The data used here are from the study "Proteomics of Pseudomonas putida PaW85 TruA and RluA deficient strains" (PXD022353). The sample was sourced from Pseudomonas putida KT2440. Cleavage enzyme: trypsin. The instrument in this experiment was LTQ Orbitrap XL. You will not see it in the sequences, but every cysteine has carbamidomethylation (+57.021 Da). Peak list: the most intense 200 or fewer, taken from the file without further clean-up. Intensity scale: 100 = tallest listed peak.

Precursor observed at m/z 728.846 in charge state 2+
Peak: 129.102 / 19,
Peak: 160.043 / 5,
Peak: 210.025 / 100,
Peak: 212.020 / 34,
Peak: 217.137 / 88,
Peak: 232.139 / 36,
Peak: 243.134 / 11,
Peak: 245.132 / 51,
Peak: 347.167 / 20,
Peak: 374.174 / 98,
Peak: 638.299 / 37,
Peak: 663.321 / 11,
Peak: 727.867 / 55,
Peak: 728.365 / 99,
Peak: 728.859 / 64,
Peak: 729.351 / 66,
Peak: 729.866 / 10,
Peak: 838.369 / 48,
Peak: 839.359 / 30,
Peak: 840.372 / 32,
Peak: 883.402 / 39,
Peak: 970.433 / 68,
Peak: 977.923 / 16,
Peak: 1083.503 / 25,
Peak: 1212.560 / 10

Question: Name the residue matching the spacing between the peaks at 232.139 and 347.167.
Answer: A difference of 115.028 is observed; it matches asparagine (N) with deamidation, residue mass 115.027.

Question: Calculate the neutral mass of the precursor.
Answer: By the relation M = (m/z − 1.00728) × 2, M is 1455.677 Da.

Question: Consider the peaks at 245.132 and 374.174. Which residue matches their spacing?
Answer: The gap is 129.042, which matches glutamate (E), residue mass 129.043.

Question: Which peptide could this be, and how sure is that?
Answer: MIEISGSTPGHN(+0.98)GR (99%)

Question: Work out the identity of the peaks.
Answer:
217.137 a2
232.139 y2
243.134 int IE
245.132 b2
347.167 y3
374.174 b3
638.299 y6
663.321 y13++
883.402 y9
970.433 y10
1212.560 y12